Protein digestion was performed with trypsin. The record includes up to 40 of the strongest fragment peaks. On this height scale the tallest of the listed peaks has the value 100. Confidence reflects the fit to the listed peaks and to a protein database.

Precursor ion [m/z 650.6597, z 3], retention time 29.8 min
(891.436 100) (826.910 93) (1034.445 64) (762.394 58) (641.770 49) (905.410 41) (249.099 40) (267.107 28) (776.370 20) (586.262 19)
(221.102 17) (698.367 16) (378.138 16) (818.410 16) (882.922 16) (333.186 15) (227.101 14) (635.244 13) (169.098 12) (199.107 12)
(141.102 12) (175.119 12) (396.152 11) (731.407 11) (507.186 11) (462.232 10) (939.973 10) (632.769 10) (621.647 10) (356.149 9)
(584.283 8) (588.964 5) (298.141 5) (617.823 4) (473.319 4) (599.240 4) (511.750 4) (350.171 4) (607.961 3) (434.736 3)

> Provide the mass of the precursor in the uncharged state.
1948.957 Da, obtained as 3 × (m/z − 1.00728).

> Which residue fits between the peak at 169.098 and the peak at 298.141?
A residue mass of 129.043, that of glutamate (E), matches the observed gap of 129.043.

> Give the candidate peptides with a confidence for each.
- APEEGALREEHEEAVRK [0.99]

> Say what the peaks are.
| m/z | ion |
|---|---|
| 891.436 | y15²⁺ |
| 826.910 | y14²⁺ |
| 762.394 | y13²⁺ |
| 249.099 | internal EH-H2O |
| 267.107 | internal EH |
| 698.367 | y11²⁺ |
| 378.138 | internal EEH-H2O |
| 818.410 | y14-NH3²⁺ |
| 882.922 | y15-NH3²⁺ |
| 227.101 | internal PE |
| 169.098 | b2 |
| 199.107 | internal PE-CO |
| 141.102 | a2 |
| 396.152 | internal EEH |
| 731.407 | y6 |
| 939.973 | y16²⁺ |
| 298.141 | b3 |
| 473.319 | y4 |
| 434.736 | y7²⁺ |

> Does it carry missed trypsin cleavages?
Cleavage did not occur after R8 and R16; the total is 2.

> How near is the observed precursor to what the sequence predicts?
Against the calculated m/z of 650.6607, the error is -1.5 ppm.

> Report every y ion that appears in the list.
y4, y6, y7, y11, y13, y14, y15 and y16.